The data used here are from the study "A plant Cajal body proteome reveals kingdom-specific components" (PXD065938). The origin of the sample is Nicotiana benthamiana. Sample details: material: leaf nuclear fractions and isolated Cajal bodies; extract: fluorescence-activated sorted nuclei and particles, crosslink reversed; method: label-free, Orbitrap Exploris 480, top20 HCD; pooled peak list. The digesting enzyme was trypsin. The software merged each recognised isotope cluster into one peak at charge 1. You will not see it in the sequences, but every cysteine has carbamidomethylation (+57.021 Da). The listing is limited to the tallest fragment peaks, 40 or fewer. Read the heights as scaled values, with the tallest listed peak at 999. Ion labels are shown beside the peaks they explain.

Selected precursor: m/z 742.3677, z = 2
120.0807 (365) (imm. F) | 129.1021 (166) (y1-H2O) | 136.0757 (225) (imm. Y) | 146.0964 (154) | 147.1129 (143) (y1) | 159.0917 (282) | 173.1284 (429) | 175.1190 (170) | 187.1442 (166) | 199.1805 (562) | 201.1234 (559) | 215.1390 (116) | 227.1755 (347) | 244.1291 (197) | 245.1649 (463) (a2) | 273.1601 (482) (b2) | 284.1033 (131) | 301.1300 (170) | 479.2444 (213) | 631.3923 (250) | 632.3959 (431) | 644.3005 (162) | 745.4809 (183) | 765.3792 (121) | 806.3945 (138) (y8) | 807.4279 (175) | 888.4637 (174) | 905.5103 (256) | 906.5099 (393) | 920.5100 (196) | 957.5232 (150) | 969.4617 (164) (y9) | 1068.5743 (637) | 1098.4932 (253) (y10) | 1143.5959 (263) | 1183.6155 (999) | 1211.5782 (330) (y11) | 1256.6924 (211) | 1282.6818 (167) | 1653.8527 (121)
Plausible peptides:
1) [+26.0157]-VFLEYADIDSASK	0.25
2) other	0.75
Precursor neutral mass: 1482.721 Da